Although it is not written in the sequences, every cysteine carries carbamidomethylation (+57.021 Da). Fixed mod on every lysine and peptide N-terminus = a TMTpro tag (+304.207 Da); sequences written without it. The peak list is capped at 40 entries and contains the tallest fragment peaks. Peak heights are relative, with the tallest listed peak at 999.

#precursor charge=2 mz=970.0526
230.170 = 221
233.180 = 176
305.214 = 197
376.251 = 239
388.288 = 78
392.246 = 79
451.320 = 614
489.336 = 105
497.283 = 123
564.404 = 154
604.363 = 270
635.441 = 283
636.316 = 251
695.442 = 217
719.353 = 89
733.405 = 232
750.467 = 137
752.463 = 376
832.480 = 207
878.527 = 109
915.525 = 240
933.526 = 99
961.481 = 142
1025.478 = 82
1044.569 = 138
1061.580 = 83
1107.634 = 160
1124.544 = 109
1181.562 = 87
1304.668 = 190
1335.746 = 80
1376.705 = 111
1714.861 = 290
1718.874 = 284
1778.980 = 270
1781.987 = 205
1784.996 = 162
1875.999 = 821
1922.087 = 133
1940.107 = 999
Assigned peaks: 451.320 [y1 +K], 564.404 [y2 +L], 635.441 [y3 +A], 750.467 [y4 +D], 878.527 [y5 +Q], 1107.634 [y7 +TQ], 1335.746 [y9 +EV], 376.251 [b1 +A], 489.336 [b2 +L], 604.363 [b3 +D], 733.405 [b4 +E], 832.480 [b5 +V], 933.526 [b6 +T], 1061.580 [b7 +Q], 1304.668 [b9 +QD], 305.214 [tag ion]
What it could be:
  ALDEVTQQDALK, secure, 99%
Chemical formula: C72[13C]14H145N17[15N]4O28; Monoisotopic mass: 1938.0919 Da; Precursor error: -0.6 ppm; Bond coverage: 11 of 11; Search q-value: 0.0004; Protein's organism: Python bivittatus; Order not fixed by the main ion series: none

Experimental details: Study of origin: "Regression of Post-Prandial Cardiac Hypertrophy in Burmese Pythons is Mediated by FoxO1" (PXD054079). Organism: Python bivittatus. Sample conditions: material: heart ventricle tissue; mixed: pooled feeding timepoints (TMT multiplex). The digesting enzyme was trypsin. Recorded on Q Exactive HF-X. Fragment m/z values are singly charged equivalents where a charge could be assigned, and as recorded otherwise.